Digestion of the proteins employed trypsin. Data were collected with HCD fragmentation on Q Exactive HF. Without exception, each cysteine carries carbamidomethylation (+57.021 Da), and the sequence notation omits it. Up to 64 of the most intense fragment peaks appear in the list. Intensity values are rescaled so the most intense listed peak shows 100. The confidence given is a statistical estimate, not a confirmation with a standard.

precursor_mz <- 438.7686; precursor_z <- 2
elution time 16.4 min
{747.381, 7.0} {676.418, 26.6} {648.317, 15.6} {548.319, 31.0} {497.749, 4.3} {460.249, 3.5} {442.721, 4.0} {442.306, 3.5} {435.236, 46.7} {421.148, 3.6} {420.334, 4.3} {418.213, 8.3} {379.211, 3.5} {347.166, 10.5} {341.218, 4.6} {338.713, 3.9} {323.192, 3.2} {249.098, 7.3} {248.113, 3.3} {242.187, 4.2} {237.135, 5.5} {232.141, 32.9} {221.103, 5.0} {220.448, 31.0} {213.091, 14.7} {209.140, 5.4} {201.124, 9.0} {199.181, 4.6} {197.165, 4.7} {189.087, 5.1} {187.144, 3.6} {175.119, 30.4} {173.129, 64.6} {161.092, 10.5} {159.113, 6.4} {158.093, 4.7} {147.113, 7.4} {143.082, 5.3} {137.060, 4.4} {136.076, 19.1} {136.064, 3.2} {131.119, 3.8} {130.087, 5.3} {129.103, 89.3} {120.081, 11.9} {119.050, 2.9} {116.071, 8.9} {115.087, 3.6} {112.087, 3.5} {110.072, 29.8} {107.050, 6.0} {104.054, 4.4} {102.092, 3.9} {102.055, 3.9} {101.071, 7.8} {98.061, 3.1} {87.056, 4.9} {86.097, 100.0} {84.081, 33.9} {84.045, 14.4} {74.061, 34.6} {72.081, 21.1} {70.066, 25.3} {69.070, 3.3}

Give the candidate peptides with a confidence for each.
#1 SLKLPYR - probable, 85%

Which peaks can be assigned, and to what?
immonium P: 70.07
immonium K-NH3: 84.08
immonium L/I: 86.10
immonium R-NH3: 112.09
immonium Y: 136.08
y1-NH3: 158.09
a2: 173.13
y1: 175.12
b2: 201.12
int. LK: 242.19
y5 2+: 338.71
y3-NH3: 418.21
y3: 435.24
b4: 442.31
y4: 548.32
y5: 676.42

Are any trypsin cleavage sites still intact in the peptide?
Yes, 1; the enzyme did not cut after K3.

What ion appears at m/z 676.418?
m/z 676.418 corresponds to y5, i.e. the last 5 residues (KLPYR), charge 1+.

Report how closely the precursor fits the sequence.
Error in ppm: -0.3 (calculated m/z 438.7687).